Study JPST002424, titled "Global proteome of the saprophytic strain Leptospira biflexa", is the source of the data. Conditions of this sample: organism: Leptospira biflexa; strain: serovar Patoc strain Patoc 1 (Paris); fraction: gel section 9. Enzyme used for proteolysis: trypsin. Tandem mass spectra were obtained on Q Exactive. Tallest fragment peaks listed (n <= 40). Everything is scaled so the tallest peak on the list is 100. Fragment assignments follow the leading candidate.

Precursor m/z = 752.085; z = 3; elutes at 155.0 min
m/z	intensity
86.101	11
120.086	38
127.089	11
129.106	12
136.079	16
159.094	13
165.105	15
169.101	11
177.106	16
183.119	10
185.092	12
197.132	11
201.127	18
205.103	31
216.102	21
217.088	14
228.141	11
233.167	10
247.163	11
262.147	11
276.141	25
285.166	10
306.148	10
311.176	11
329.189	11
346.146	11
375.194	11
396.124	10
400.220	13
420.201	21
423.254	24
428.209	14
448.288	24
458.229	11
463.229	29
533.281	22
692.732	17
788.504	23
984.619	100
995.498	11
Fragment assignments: 448.29 y4, 788.50 y7 +NLI, 984.62 y9 +PV, 205.10 b2 +GF, 306.15 b3 +T, 420.20 b4 +N, 533.28 b5 +I, 995.50 b9, 129.11 y1-H2O, 177.11 a2, 311.18 PVN internal, 329.19 TNI internal, 463.23 FSEV internal, 120.09 immonium F
Proposed peptide: GFTNIFSEVFQPVNLISLTK (90%)
Modifications: none
Intensity explained: 50%
Bonds covered: 8 of 19
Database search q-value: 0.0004